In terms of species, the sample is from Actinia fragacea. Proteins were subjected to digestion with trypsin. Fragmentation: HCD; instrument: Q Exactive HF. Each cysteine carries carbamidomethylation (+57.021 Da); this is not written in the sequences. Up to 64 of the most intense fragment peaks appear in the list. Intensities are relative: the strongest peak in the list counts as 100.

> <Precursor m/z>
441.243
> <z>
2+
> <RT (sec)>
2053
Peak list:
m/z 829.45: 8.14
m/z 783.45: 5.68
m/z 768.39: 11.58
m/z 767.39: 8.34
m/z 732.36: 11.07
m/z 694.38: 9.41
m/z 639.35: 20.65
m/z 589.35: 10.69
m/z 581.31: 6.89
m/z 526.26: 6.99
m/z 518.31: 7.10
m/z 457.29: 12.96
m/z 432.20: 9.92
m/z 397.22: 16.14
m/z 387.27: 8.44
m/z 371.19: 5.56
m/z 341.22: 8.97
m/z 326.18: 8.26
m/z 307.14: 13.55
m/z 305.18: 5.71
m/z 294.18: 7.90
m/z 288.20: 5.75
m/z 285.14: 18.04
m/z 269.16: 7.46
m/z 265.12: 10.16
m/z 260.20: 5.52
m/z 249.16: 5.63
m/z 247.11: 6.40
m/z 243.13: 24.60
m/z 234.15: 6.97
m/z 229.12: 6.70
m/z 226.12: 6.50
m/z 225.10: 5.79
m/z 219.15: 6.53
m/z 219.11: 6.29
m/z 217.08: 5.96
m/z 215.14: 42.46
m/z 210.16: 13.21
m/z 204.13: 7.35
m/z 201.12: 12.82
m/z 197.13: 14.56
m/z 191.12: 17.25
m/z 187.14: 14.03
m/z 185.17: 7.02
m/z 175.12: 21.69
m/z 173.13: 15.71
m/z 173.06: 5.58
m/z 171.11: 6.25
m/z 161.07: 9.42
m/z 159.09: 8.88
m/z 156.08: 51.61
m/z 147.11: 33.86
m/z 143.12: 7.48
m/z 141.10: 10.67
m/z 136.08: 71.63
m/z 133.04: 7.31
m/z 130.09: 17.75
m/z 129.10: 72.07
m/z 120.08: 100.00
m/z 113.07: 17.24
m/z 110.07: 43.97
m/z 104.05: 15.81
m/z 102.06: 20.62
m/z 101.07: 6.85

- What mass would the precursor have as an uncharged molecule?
  First m/z − 1.00728, then × 2: 880.471 Da.

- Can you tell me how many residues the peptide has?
  It contains 8 residues.

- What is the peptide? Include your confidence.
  {"IELEAGIH": "confident"}

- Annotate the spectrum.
  E immonium (102.06) | H immonium (110.07) | y1 (156.08) | a2 (215.14) | b2 (243.13) | y2 (269.16) | y3 (326.18) | internal-LEAG (371.19) | y4 (397.22) | y5 (526.26) | y6 (639.35) | y7 (768.39)

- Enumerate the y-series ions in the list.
  y1, y2, y3, y4, y5, y6 and y7.

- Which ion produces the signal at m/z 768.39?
  m/z: 768.39 | Ion: y7 | Description: the last 7 residues (ELEAGIH), charge 1+

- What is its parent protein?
  Uncharacterized protein LOC116305028 (LOC116305028, A0A6P8IUU8, Actinia tenebrosa), residues 76 to 83.

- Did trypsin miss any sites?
  None were missed.